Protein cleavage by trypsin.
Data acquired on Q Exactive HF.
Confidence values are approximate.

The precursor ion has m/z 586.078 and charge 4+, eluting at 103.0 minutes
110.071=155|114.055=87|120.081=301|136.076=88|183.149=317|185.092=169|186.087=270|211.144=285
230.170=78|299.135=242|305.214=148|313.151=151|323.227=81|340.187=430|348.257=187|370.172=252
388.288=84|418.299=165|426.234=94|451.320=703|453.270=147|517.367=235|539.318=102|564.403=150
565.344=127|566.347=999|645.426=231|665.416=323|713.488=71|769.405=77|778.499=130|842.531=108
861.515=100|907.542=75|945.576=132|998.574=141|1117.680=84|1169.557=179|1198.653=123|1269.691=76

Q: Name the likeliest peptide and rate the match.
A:
1. [Acetyl]-AANATTNPSQLLPLELVDK[TMTpro]	0.99

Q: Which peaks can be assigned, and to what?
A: y_1 (451.320), y_2 (566.347), y_3 (665.416), y_4 (778.499), y_5 (907.542), y_7 (1117.680), b_1 (114.055), b_2 (185.092), b_3 (299.135), b_4 (370.172), internal-TNP (313.151), internal-PLE (340.187), internal-PSQL (426.234), internal-LPLE (453.270), internal-PSQLL (539.318), cleaved tag (305.214)

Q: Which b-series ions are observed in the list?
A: b1, b2, b3 and b4.